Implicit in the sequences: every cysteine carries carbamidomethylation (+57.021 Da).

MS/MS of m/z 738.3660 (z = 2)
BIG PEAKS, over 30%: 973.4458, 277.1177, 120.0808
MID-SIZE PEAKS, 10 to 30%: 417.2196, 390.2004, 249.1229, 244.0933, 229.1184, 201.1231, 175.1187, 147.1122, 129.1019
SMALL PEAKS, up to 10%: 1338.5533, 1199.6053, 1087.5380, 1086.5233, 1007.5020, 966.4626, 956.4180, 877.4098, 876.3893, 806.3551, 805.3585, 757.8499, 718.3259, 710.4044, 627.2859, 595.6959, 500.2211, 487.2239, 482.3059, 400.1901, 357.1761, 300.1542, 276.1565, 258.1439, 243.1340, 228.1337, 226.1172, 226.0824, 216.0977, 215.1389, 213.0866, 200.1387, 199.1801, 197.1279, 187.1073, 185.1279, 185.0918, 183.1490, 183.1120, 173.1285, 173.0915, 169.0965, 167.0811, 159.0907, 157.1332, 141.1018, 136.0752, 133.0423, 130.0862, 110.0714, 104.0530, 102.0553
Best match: FEIIPASWDQNR
Chance of being right: 99%
Could also be: n/a
Modifications: none
Elemental formula: C67H98N18O20
Theoretical neutral mass: 1474.7205 Da
Precursor error: -2.1 ppm
Protein match: Rho GTPase-activating protein 25 (ARHGAP25, P42331)
Residues: 112-123
Species: Homo sapiens
Interpreted peaks: 175.1187 = y(1) +R, 417.2196 = y(3) +QN, 718.3259 = y(5) +WD, 805.3585 = y(6) +S, 876.3893 = y(7) +A, 973.4458 = y(8) +P, 487.2239 = y(8) 2+, 1086.5233 = y(9) +I, 1199.6053 = y(10) +I, 277.1177 = b(2) +FE, 390.2004 = b(3) +I, 400.1901 = y(3)-NH3, 956.4180 = y(8)-NH3, 249.1229 = a(2), 141.1018 = int. PA-CO, 169.0965 = int. PA, 215.1389 = int. EI-CO, 216.0977 = int. DQ-CO, 243.1340 = int. EI, 244.0933 = int. DQ, 102.0553 = imm. E, 120.0808 = imm. F, 159.0907 = imm. W, 806.3551 = y(6) 13C

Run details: Material from Homo sapiens was analysed. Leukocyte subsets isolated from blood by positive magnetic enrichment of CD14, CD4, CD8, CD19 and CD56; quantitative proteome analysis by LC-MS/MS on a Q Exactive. Conditions of this sample: clinical group: rheumatoid arthritis; material: CD14+ monocytes; treatment: tocilizumab; time: 4 months; method: LC-MS/MS Q Exactive. Fragmentation technique: HCD.